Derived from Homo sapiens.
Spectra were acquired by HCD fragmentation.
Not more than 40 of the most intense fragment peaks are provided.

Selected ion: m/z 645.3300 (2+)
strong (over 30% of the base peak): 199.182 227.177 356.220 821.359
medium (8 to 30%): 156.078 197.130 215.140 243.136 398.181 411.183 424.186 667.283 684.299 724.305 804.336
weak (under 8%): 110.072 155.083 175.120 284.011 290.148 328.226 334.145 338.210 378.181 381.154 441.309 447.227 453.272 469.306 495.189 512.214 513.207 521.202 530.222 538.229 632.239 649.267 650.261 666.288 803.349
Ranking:
- ILEIPGPGDNQH (prob. 0.99)
Mods: none
Chemical formula: C56H88N16O19
Precursor error: +3.3 ppm
Matched intensity: 88%
Protein match: Enhancer of mRNA-decapping protein 3 (EDC3, Q96F86)
Residues: 64-75
Identified fragments: 227.177 b2 | 199.182 a2 | 821.359 y8 | 356.220 b3 | 667.283 y6 | 243.136 internal-LE | 424.186 internal-PGPGD | 724.305 y7 | 411.183 y8²⁺ | 398.181 y3 | 215.140 internal-LE-CO | 804.336 y8-NH3 | 156.078 y1 | 649.267 y6-H2O | 328.226 a3 | 334.145 y6²⁺ | 650.261 y6-NH3 | 110.072 imm(H) | 803.349 y8-H2O | 155.083 internal-PG | 441.309 a4 | 381.154 y3-NH3 | 512.214 internal-PGDNQ | 338.210 b3-H2O | 469.306 b4 | 513.207 y4 | 538.229 internal-PGPGDN | 453.272 internal-LEIP